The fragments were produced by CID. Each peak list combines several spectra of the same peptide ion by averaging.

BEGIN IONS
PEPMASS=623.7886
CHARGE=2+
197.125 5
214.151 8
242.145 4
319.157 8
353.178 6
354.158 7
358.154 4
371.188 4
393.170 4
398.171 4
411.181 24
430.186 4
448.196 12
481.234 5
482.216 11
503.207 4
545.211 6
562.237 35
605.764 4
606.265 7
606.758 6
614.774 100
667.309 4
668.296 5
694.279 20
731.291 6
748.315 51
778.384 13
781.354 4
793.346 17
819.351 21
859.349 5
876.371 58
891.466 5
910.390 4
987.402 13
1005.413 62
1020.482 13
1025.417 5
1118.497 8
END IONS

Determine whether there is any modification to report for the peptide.
No modification to report.

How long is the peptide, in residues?
Length: 11 residues.

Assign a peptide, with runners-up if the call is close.
QIEGAWNEDGK (99%)

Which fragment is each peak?
y3 = 319.157, y4 = 448.196, y5 = 562.237, y6 = 748.315, y7 = 819.351, y8 = 876.371, y9 = 1005.413, y9(2+) = 503.207, y10 = 1118.497, b2 = 242.145, b3 = 371.188, y4-18 = 430.186, y5-17 = 545.211, y6-17 = 731.291, y8-17 = 859.349, y9-18 = 987.402, b3-18 = 353.178, b3-17 = 354.158, b4-17 = 411.181, b5-18 = 481.234, b5-17 = 482.216, b6-18 = 667.309, b6-17 = 668.296, b7-18 = 781.354, b8-18 = 910.390, b9-18 = 1025.417, a2 = 214.151, precursor-18(2+) = 614.774